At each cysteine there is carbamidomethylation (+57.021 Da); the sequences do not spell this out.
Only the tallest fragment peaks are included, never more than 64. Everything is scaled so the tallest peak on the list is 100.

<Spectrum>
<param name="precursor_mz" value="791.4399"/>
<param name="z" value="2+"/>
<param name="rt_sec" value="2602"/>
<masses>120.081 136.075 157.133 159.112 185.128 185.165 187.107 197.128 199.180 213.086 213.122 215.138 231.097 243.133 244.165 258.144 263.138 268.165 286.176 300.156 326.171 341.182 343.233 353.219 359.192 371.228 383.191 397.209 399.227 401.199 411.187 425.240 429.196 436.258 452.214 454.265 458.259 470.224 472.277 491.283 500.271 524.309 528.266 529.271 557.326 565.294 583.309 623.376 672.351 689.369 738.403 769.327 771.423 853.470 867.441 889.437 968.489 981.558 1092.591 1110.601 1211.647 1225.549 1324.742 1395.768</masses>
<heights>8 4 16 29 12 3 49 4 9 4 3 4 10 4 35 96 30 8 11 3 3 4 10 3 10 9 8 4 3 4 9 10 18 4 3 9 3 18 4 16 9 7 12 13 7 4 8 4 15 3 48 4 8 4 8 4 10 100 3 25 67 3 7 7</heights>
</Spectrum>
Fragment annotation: 244.17 = y(2), 359.19 = y(3), 458.26 = y(4), 557.33 = y(5), 672.35 = y(6), 771.42 = y(7), 981.56 = y(9), 491.28 = y(9)++, 1110.60 = y(10), 1211.65 = y(11), 1324.74 = y(12), 1395.77 = y(13), 187.11 = b(2), 258.14 = b(3), 371.23 = b(4), 472.28 = b(5), 341.18 = y(3)-H2O, 1092.59 = y(10)-H2O, 353.22 = b(4)-H2O, 454.27 = b(5)-H2O, 583.31 = b(6)-H2O, 159.11 = a(2), 343.23 = a(4), 157.13 = internal AI-CO, 185.13 = internal AI, 197.13 = internal IT-H2O, 213.09 = internal DP, 215.14 = internal IT, 231.10 = internal TE, 268.17 = internal AIT-H2O, 286.18 = internal AIT, 425.24 = internal PLVD, 429.20 = internal DVVD, 524.31 = internal PLVDV, 623.38 = internal PLVDVV
Likeliest peptide: SVAITEPLVDVVDPK
Confidence in the match: very strong
Mods: none
Molecular formula: C71H120N16O24
Precursor error: -0.6 ppm
Bonds covered: 11 of 14
Neutral mass: 1580.865 Da
Residues the ladder does not order: S1-V2, P7-L8, P14-K15

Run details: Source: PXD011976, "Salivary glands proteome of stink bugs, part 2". Derived from Nezara viridula. Digestion protease: trypsin. Measured on Q Exactive Plus.